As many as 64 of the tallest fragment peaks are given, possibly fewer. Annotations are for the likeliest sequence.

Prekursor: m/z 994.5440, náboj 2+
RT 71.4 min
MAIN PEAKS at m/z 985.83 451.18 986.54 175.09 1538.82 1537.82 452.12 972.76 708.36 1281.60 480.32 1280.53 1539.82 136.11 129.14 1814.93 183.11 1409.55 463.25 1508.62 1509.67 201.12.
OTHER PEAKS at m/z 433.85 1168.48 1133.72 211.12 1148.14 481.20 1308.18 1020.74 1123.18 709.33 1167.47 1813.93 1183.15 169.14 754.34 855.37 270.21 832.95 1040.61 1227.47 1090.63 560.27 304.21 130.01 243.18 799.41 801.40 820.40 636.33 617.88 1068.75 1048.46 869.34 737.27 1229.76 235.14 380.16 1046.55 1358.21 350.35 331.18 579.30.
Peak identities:
  175.09 y1
  304.21 y2
  451.18 y3
  754.34 y6
  855.37 y7
  1167.47 y10
  1280.53 y11
  1409.55 y12
  1508.62 y13
  832.95 y14^2
  211.12 b2
  480.32 b4
  579.30 b5
  708.36 b6
  1020.74 b9
  1133.72 b10
  617.88 b11^2
  1537.82 b14
  1813.93 b16
  636.33 y5-NH3
  737.27 y6-NH3
  463.25 b4-NH3
  183.11 a2
  985.83 precursor-H2O^2
  452.12 y3 iso1
  709.33 b6 iso1
  1509.67 y13 iso1
  1538.82 b14 iso1
  1814.93 b16 iso1
Interpretation: LPIRVELQALTTSDFER 0.99
Chemical formula: C88H146N24O28
Share of listed intensity explained: 60%
Backbone bonds with an ion: 12 of 16
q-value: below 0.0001
Observed mass: 1987.073 Da

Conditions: The protease used was trypsin. Acquired on Orbitrap Fusion with HCD. Low-resolution MS/MS; allow 0.5 m/z on fragment masses.